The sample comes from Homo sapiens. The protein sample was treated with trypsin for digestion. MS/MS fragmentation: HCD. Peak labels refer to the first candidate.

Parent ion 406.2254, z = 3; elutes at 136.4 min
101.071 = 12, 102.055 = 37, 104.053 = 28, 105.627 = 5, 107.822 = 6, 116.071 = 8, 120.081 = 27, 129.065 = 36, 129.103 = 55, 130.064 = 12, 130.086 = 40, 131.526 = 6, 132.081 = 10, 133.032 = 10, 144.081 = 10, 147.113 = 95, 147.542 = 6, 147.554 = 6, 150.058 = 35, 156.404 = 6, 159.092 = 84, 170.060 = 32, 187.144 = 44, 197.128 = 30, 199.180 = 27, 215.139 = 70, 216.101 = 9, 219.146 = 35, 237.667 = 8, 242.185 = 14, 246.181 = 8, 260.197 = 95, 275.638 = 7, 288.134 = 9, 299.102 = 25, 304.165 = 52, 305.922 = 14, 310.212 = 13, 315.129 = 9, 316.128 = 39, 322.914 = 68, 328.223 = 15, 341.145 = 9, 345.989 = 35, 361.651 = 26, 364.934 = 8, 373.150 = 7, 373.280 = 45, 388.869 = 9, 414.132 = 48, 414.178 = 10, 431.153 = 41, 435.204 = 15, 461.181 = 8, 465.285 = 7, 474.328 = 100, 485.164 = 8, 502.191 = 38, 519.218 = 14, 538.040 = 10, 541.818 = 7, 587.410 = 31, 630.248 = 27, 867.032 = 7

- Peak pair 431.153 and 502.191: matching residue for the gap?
  Taking the difference yields 71.038, in agreement with alanine (A), residue mass 71.037.

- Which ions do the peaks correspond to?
  147.113 y(1) +K
260.197 y(2) +L
373.280 y(3) +L
187.144 y(3)++
474.328 y(4) +T
237.667 y(4)++
587.410 y(5) +I
316.128 b(2) +WE
431.153 b(3) +D
502.191 b(4) +A
630.248 b(5) +Q
129.103 y(1)-H2O
130.086 y(1)-NH3
242.185 y(2)-H2O
288.134 a(2)
197.128 internal-IT-H2O
215.139 internal-IT
310.212 internal-ITL-H2O
315.129 internal-DAQ
328.223 internal-ITL
101.071 immonium Q
102.055 immonium E
159.092 immonium W

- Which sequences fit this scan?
  WEDAQITLLK - 99%